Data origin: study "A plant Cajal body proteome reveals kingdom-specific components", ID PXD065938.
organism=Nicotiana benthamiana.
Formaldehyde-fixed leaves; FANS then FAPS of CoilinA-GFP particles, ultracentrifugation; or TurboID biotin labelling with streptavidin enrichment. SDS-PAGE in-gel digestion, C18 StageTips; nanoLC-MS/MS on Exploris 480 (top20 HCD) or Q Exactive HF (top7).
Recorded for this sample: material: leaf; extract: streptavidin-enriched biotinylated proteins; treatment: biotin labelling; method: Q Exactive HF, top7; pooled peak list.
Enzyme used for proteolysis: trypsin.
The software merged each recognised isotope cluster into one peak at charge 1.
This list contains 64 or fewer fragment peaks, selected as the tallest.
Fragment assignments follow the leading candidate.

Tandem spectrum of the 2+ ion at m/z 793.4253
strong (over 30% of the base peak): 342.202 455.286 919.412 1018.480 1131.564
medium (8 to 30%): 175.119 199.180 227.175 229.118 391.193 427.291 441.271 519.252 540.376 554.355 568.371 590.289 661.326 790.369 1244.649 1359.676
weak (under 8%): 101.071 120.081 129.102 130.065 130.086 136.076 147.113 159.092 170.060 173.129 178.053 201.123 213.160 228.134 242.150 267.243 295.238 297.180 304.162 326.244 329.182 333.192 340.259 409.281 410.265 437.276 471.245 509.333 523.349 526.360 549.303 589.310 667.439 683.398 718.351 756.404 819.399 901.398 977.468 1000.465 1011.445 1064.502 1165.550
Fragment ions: 175.119 y1, 304.162 y2, 391.193 y3, 519.252 y4, 590.289 y5, 661.326 y6, 790.369 y7, 919.412 y8, 1018.480 y9, 1131.564 y10, 1244.649 y11, 1359.676 y12, 227.175 b2, 342.202 b3, 455.286 b4, 568.371 b5, 667.439 b6, 901.398 y8-18, 1000.465 y9-18, 437.276 b4-18, 199.180 a2, 427.291 a4, 540.376 a5, 201.123 int LD-28, 213.160 int LV, 229.118 int LD, 326.244 int LLV, 441.271 int DLLV, 471.245 int LVEE, 101.071 immonium Q
Suggested sequence: LLDLLVEEAAQSER
Confidence: 99%
Bond coverage: 12 of 13
Order taken from the database: none